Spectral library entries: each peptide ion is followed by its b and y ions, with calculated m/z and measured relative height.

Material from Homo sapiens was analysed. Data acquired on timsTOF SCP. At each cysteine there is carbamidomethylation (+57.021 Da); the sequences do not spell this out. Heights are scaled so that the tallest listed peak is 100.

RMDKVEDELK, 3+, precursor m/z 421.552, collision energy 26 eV
260.197 -> I=47 (y2)
315.673 -> I=53 (b5²⁺)
380.195 -> I=25 (b6²⁺)
389.239 -> I=45 (y3)
403.176 -> I=100 (b3)
430.740 -> I=52 (y7²⁺)
437.708 -> I=52 (b7²⁺)
502.229 -> I=38 (b8²⁺)
504.266 -> I=49 (y4)
531.271 -> I=75 (b4)
558.771 -> I=36 (b9²⁺)
630.339 -> I=36 (b5)
633.309 -> I=71 (y5)
732.377 -> I=35 (y6)
759.382 -> I=41 (b6)

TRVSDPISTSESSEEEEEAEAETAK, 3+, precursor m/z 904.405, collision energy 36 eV
319.198 -> I=89 (y3)
448.240 -> I=45 (y4)
489.225 -> I=53 (y9²⁺)
519.277 -> I=100 (y5)
648.320 -> I=75 (y6)
719.357 -> I=73 (y7)
848.400 -> I=94 (y8)
856.452 -> I=40 (b8)
1106.485 -> I=46 (y10)
1347.639 -> I=46 (b13)
1364.570 -> I=86 (y12)

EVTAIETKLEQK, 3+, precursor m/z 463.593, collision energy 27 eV
275.171 -> I=47 (y2)
373.724 -> I=50 (y6²⁺)
404.214 -> I=53 (y3)
438.245 -> I=52 (y7²⁺)
494.787 -> I=43 (y8²⁺)
517.298 -> I=100 (y4)
530.306 -> I=44 (y9²⁺)
580.830 -> I=69 (y10²⁺)
645.393 -> I=41 (y5)
746.441 -> I=37 (y6)
875.483 -> I=39 (y7)
988.567 -> I=35 (y8)

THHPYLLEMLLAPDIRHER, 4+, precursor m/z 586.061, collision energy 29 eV
318.648 -> I=71 (b5²⁺)
355.706 -> I=7 (y5²⁺)
375.190 -> I=65 (b6²⁺)
441.220 -> I=54 (y3)
496.253 -> I=100 (b8²⁺)
553.807 -> I=68 (y9²⁺)
610.349 -> I=68 (y10²⁺)
675.869 -> I=62 (y11²⁺)
749.373 -> I=69 (b6)
796.932 -> I=66 (y13²⁺)
991.500 -> I=6 (b8)

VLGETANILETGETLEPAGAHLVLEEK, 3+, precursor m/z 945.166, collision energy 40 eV
276.155 -> I=90 (y2)
399.224 -> I=65 (b4)
469.769 -> I=97 (y8²⁺)
498.280 -> I=89 (y9²⁺)
500.271 -> I=31 (b5)
518.282 -> I=58 (y4)
571.309 -> I=26 (b6)
582.325 -> I=68 (y11²⁺)
685.352 -> I=37 (b7)
703.388 -> I=81 (y13²⁺)
730.435 -> I=66 (y6)
798.436 -> I=61 (b8)
846.944 -> I=73 (y16²⁺)
897.468 -> I=100 (y17²⁺)
911.520 -> I=60 (b9)
961.989 -> I=51 (y18²⁺)
1018.531 -> I=46 (y19²⁺)
1040.562 -> I=37 (b10)
1075.073 -> I=54 (y20²⁺)
1109.073 -> I=49 (b22²⁺)
1132.094 -> I=51 (y21²⁺)
1141.610 -> I=46 (b11)
1163.642 -> I=34 (y11)
1167.613 -> I=69 (y22²⁺)
1218.137 -> I=74 (y23²⁺)
1282.658 -> I=30 (y24²⁺)
1311.169 -> I=39 (y25²⁺)

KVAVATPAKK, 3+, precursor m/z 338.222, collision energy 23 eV
222.152 -> I=20 (y4²⁺)
275.208 -> I=15 (y2)
299.208 -> I=14 (b3)
346.245 -> I=44 (y3)
398.276 -> I=21 (b4)
443.298 -> I=100 (y4)
469.313 -> I=27 (b5)
544.345 -> I=31 (y5)
570.361 -> I=27 (b6)
615.382 -> I=17 (y6)
785.488 -> I=16 (y8)